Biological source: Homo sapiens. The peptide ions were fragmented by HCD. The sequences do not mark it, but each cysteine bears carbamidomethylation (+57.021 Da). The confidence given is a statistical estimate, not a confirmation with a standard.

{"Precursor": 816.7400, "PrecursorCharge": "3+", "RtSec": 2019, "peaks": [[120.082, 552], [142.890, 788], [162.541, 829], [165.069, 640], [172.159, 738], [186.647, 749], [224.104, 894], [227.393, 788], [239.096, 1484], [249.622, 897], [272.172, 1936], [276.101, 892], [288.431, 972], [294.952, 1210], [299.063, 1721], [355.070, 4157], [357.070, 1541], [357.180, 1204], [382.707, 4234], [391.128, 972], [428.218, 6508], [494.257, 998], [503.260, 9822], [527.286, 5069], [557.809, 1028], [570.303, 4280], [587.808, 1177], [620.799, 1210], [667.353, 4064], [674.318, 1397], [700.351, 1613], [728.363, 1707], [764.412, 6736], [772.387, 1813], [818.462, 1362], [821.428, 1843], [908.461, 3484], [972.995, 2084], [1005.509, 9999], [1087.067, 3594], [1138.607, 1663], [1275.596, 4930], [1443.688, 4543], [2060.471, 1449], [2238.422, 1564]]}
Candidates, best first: {"M(ox)QDLTTIRGDGAPAPSGPPPPGSGR": "fairly confident, 90%"}
Modifications: oxidation on M1 | Theoretical neutral mass: 2447.1863 Da | Bond coverage: 10 of 24 | From protein: Receptor expression-enhancing protein 1 (REEP1, Q9H902) | Location: 153-177 | Observed mass: 2447.198 Da | Stretches of unproven order: M1-Q2, T5-A12, P13-A14, P20-R25
Peak labels: b2 at 276.101; internal QDL at 357.180; y8++ at 382.707; b3 at 391.128; y11-H2O++ at 494.257; y11++ at 503.260; y6 at 570.303; y7 at 667.353; y17-H2O++ at 728.363; y8 at 764.412; y9 at 821.428; y10 at 908.461; y21++ at 972.995; y11 at 1005.509; y23++ at 1087.067; b12 at 1275.596; b14 at 1443.688